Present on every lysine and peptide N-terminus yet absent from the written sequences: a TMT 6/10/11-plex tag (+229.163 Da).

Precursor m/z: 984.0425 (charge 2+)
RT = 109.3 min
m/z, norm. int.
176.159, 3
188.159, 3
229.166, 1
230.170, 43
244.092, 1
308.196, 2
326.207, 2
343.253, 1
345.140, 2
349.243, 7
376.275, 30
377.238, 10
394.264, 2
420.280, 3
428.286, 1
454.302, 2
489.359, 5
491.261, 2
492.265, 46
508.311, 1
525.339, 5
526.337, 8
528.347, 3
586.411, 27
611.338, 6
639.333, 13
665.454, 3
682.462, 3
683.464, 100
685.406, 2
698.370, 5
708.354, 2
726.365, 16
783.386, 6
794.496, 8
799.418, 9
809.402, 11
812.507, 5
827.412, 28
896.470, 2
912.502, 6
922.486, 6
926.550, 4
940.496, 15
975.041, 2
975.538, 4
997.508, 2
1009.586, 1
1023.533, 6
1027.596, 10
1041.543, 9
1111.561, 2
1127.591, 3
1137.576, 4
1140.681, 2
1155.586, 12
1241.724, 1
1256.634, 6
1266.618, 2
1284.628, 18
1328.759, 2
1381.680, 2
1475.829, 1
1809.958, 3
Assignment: FDFSTITNEPPLK
Chance of being right: 0.99
Mods: only the fixed ones; Monoisotopic mass: 1966.0817 Da; Intensity explained: 90%; Bonds covered: 12 of 12; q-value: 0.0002; Organism: Drosophila melanogaster; Observed mass: 1966.070 Da; Order taken from the database: none
Annotation:
683.464 y4
492.265 b2
230.170 whole tag
376.275 y1
827.412 b5
586.411 y3
1284.628 b9
726.365 b4
940.496 b6
639.333 b3
1155.586 b8
809.402 b5-H2O
1027.596 y7
377.238 b1
1041.543 b7
799.418 a5
794.496 y5-H2O
349.243 a1
922.486 b6-H2O
912.502 a6
1256.634 a9
611.338 a3
1023.533 b7-H2O
812.507 y5
489.359 y2
698.370 a4
926.550 y6
1137.576 b8-H2O
975.538 prec-NH3++
665.454 y4-H2O
1127.591 a8
1140.681 y8
975.041 prec-H2O++
708.354 b4-H2O
1381.680 b10
1266.618 b9-H2O
308.196 internal-PPL
345.140 internal-TNE
1328.759 y10
1241.724 y9
244.092 internal-NE
1009.586 y7-H2O
1475.829 y11

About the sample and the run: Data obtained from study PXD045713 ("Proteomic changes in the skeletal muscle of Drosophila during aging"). Organism(s): Drosophila melanogaster. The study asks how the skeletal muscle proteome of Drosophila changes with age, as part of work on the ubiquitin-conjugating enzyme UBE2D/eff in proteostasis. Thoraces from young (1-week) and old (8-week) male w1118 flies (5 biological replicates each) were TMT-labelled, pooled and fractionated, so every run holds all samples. Sample details: run type: fraction series; strain: w1118; material: thorax (skeletal muscle), male; mixed conditions: age 1 week and 8 weeks; fraction: 1. The peptides come from proteins digested with trypsin. Fragmentation by HCD; spectra measured on Orbitrap Fusion.